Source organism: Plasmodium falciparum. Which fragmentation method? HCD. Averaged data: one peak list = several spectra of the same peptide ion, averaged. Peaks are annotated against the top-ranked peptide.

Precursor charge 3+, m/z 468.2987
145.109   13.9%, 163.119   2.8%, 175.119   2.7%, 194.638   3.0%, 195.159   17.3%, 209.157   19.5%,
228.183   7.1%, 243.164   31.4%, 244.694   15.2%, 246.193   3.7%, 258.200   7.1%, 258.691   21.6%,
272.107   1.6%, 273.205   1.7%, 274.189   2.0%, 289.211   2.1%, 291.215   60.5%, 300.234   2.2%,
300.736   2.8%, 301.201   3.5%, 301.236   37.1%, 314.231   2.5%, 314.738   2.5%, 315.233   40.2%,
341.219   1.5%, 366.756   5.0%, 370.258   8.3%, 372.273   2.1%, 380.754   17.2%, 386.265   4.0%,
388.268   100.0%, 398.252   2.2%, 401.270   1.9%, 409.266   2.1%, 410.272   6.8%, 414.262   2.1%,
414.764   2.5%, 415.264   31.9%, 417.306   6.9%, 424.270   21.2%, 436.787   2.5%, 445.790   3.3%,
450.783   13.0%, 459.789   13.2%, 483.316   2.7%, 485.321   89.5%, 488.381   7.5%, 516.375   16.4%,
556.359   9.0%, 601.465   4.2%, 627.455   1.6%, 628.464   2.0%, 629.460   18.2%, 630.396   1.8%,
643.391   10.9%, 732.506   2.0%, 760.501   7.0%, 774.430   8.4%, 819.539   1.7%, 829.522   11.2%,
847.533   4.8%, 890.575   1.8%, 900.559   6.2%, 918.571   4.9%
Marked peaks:
291.215  y(1) +K[iTRAQ4plex]
388.268  y(2) +P
194.638  y(2)^2
485.321  y(3) +P
243.164  y(3)^2
556.359  y(4) +A
643.391  y(5) +S
774.430  y(6) +M
417.306  b(1) +[iTRAQ4plex]-K[iTRAQ4plex]
209.157  b(1)^2
516.375  b(2) +V
258.691  b(2)^2
629.460  b(3) +I
315.233  b(3)^2
760.501  b(4) +M
380.754  b(4)^2
847.533  b(5) +S
424.270  b(5)^2
918.571  b(6) +A
459.789  b(6)^2
273.205  y(1)-H2O
274.189  y(1)-NH3
370.258  y(2)-H2O
829.522  b(5)-H2O
415.264  b(5)-H2O^2
900.559  b(6)-H2O
450.783  b(6)-H2O^2
488.381  a(2)
601.465  a(3)
732.506  a(4)
819.539  a(5)
890.575  a(6)
145.109  whole tag
Peptide: [iTRAQ4plex]-K[iTRAQ4plex]VIMSAPPK[iTRAQ4plex]
Confidence: high
Not ruled out: none
Modifications: an iTRAQ 4-plex tag on the N-terminus, an iTRAQ 4-plex tag on K1 and an iTRAQ 4-plex tag on K9 | Chemical formula: C56[13C]9H115N14[15N]3O14S | Theoretical neutral mass: 1401.8743 Da